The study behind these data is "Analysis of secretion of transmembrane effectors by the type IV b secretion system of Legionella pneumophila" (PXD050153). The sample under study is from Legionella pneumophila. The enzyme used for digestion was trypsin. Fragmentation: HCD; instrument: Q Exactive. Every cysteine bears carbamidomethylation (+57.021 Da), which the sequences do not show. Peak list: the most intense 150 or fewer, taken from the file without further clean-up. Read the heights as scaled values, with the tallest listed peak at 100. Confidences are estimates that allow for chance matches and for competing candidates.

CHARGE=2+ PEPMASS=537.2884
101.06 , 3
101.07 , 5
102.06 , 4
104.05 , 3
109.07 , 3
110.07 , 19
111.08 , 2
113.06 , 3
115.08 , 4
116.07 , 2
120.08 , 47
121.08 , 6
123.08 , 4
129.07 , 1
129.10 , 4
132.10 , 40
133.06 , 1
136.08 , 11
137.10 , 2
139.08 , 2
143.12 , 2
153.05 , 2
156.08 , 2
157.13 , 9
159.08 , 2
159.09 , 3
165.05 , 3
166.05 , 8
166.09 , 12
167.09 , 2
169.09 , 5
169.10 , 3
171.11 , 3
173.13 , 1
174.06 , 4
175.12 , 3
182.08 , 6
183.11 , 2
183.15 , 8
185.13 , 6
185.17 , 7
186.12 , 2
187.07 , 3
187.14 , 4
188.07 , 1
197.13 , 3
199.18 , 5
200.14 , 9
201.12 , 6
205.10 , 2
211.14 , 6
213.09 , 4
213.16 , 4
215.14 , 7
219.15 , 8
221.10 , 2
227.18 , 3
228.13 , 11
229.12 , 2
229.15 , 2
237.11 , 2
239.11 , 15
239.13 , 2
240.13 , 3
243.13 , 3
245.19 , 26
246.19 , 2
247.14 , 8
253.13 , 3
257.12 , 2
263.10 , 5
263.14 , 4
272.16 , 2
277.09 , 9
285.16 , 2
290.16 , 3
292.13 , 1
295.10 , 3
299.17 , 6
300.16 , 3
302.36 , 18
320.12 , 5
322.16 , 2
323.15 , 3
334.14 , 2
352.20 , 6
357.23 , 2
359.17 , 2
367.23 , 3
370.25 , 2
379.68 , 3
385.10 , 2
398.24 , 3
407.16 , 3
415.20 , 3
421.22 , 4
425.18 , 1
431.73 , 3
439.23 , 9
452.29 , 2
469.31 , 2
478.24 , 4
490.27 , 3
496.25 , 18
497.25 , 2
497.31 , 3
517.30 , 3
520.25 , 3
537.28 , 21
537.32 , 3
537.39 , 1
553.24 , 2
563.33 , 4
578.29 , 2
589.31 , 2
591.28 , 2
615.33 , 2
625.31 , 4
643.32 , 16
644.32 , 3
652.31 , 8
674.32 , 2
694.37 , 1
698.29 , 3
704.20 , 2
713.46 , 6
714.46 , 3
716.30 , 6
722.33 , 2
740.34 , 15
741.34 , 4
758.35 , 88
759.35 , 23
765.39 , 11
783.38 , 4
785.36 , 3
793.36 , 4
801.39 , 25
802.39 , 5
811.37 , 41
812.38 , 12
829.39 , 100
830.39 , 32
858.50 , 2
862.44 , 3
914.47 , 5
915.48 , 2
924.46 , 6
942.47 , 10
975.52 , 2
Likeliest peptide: HTLSGFDALL (high)
Calculated monoisotopic mass: 1072.5553 Da
Backbone bonds with an ion: 8 of 9
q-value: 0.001
Measured neutral mass: 1072.562 Da
Residues whose order the peaks leave open: H1-T2
Explained peaks: b8 = 829.39 | b7 = 758.35 | imm F = 120.08 | b8-18 = 811.37 | y1 = 132.10 | b8 iso1 = 830.39 | y2 = 245.19 | a8 = 801.39 | b7 iso1 = 759.35 | imm H = 110.07 | b5 = 496.25 | b6 = 643.32 | b2 = 239.11 | b7-18 = 740.34 | b8-18 iso1 = 812.38 | b9 = 942.47 | internal AL-28 = 157.13 | b4 = 439.23 | internal TL = 215.14 | internal AL = 185.13 | b9-18 = 924.46 | b3 = 352.20 | imm F iso1 = 121.08 | internal LS = 201.12 | a8 iso1 = 802.39 | internal GFD = 320.12 | a9 = 914.47 | internal FD = 263.10 | b5-18 = 478.24 | internal TL-28 = 187.14 | b4-18 = 421.22 | b6-18 = 625.31 | b7-18 iso1 = 741.34 | internal SGFD = 407.16 | y2-18 = 227.18 | internal DA = 187.07 | b8^2+ = 415.20 | internal TL-18 = 197.13 | b6 iso1 = 644.32 | b7^2+ = 379.68 | internal DAL = 300.16 | b5 iso1 = 497.25 | internal GF = 205.10 | b6^2+ = 322.16 | internal DA-28 = 159.08 | b2-18 = 221.10 | a6 = 615.33 | internal LS-18 = 183.11 | internal FDA = 334.14 | y2 iso1 = 246.19 | a9 iso1 = 915.48 | internal LS-28 = 173.13 | internal SGF = 292.13